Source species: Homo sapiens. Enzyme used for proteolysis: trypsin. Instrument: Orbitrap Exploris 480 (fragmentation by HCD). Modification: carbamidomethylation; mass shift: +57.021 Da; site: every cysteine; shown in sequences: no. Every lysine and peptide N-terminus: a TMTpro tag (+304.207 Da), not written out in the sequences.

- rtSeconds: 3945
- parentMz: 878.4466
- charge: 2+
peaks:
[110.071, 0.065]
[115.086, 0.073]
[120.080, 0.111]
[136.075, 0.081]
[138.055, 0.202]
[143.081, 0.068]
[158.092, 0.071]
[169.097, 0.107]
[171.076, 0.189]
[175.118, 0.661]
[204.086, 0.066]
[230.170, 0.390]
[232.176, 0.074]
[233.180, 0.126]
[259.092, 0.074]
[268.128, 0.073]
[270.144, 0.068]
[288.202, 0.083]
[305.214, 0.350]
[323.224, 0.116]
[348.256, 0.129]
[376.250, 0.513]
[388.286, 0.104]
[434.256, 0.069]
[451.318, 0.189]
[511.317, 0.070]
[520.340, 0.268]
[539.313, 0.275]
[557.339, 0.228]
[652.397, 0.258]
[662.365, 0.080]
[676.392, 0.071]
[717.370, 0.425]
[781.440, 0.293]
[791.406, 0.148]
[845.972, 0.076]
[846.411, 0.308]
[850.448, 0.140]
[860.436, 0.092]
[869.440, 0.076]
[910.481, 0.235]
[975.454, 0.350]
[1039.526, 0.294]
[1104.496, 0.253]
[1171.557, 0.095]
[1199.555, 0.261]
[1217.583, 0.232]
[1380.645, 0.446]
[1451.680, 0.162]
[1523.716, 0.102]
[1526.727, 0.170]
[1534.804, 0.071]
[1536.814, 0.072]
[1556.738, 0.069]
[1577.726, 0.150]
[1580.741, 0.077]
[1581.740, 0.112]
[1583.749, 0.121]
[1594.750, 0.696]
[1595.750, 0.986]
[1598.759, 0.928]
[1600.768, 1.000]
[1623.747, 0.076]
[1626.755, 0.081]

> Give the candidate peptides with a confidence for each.
AYLEEECPATLR
Probability: 99%

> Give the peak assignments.
- 175.118: y1
- 376.250: b1
- 1380.645: y11
- 717.370: y6
- 975.454: y8
- 305.214: intact tag
- 846.411: y7
- 1039.526: b6
- 781.440: b4
- 539.313: b2
- 1199.555: b7
- 652.397: b3
- 1104.496: y9
- 910.481: b5
- 1217.583: y10
- 557.339: y5
- 348.256: a1
- 1171.557: a7
- 288.202: y2
- 136.075: immonium Y
- 869.440: p-H2O^2
- 158.092: y1-NH3
- 511.317: a2
- 270.144: int PAT